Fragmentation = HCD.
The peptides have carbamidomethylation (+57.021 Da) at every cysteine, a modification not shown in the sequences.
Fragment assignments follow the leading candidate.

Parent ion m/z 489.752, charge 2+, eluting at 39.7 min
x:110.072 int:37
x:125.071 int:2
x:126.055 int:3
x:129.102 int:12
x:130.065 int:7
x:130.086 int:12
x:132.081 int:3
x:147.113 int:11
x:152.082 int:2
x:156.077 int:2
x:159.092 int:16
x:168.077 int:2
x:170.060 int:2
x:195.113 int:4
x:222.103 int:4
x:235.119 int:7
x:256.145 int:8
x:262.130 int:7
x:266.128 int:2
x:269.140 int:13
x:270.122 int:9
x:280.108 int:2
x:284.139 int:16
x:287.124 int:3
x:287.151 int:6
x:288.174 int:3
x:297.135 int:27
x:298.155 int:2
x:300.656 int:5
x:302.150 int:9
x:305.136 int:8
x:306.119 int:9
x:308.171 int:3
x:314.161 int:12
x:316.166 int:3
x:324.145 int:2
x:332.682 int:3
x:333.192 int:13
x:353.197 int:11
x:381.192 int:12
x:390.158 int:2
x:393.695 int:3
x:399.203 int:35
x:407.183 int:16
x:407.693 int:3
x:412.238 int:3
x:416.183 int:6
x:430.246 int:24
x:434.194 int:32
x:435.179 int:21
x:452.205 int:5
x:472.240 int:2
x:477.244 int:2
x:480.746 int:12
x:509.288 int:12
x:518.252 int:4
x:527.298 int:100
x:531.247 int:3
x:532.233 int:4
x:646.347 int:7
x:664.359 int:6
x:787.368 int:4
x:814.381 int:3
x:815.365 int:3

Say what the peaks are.
y1 147.113; y2 333.192; y3 430.246; y4 527.298; y5 664.359; y5²⁺ 332.682; b3 452.205; y1-H2O 129.102; y1-NH3 130.086; y2-NH3 316.166; y3-H2O 412.238; y4-H2O 509.288; b2-H2O 297.135; b3-H2O 434.194; b3-NH3 435.179; b4-H2O 531.247; b4-NH3 532.233; b4-H2O²⁺ 266.128; b6-H2O 814.381; b6-NH3 815.365; b6-H2O²⁺ 407.693; a2 287.151; precursor-H2O²⁺ 480.746; PP internal 195.113; HP internal 235.119; PW-CO internal 256.145; PW internal 284.139; WH internal 324.145; PPW internal 381.192; WHPP internal 518.252; immonium H 110.072; immonium W 159.092

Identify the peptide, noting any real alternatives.
QWHPPWK (confident)

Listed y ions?
y1, y2, y3, y4 and y5.

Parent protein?
Pleiotropic regulator 1 (PLRG1, O43660), residues 189 to 195.

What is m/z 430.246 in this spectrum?
m/z: 430.246 | Ion: y3 | Description: the last 3 residues (PWK), charge 1+

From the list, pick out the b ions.
b3.